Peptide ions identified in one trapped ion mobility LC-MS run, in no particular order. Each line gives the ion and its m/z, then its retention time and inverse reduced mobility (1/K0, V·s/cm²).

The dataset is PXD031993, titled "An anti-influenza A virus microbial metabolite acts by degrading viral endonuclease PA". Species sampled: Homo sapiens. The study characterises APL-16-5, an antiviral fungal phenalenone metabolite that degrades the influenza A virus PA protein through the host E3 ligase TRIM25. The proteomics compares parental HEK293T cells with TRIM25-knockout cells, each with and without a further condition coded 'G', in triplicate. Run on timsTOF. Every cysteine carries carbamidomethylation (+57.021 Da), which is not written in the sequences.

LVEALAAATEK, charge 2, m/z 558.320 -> 1/K0 0.931, RT 33.0 min
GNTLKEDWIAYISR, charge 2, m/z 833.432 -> 1/K0 1.084, RT 59.4 min
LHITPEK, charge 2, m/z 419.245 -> 1/K0 0.767, RT 10.1 min
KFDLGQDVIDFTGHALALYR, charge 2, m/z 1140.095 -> 1/K0 1.279, RT 82.4 min
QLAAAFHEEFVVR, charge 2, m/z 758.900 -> 1/K0 1.076, RT 46.2 min
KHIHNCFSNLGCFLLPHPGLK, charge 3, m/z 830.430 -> 1/K0 1.061, RT 50.3 min
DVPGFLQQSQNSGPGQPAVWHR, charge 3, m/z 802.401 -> 1/K0 0.938, RT 52.2 min
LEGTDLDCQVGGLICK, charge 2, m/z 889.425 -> 1/K0 1.104, RT 51.7 min
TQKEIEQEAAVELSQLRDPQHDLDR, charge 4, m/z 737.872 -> 1/K0 0.964, RT 51.7 min
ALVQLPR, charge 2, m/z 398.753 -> 1/K0 0.768, RT 35.0 min
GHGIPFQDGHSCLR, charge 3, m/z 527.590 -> 1/K0 0.810, RT 20.8 min
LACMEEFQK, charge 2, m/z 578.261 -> 1/K0 0.895, RT 28.6 min
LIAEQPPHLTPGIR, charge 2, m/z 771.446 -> 1/K0 1.056, RT 37.2 min
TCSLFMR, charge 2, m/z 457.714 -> 1/K0 0.827, RT 32.4 min
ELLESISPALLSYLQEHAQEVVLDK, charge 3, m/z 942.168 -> 1/K0 1.037, RT 87.1 min
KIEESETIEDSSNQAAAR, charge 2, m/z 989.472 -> 1/K0 1.162, RT 13.5 min
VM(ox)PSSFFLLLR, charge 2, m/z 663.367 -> 1/K0 0.959, RT 82.0 min
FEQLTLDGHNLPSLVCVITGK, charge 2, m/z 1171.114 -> 1/K0 1.302, RT 80.8 min
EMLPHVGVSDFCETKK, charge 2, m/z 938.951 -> 1/K0 1.142, RT 37.5 min
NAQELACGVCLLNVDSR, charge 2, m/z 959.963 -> 1/K0 1.157, RT 57.5 min
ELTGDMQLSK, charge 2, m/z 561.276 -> 1/K0 0.885, RT 25.7 min
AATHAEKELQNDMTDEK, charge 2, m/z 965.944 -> 1/K0 1.217, RT 11.7 min
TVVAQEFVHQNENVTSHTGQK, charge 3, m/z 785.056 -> 1/K0 1.023, RT 23.9 min
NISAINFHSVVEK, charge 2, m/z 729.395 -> 1/K0 1.041, RT 39.9 min
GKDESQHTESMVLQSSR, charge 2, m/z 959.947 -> 1/K0 1.111, RT 12.4 min
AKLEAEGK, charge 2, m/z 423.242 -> 1/K0 0.785, RT 6.8 min
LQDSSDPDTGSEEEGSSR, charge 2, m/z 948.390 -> 1/K0 1.114, RT 8.1 min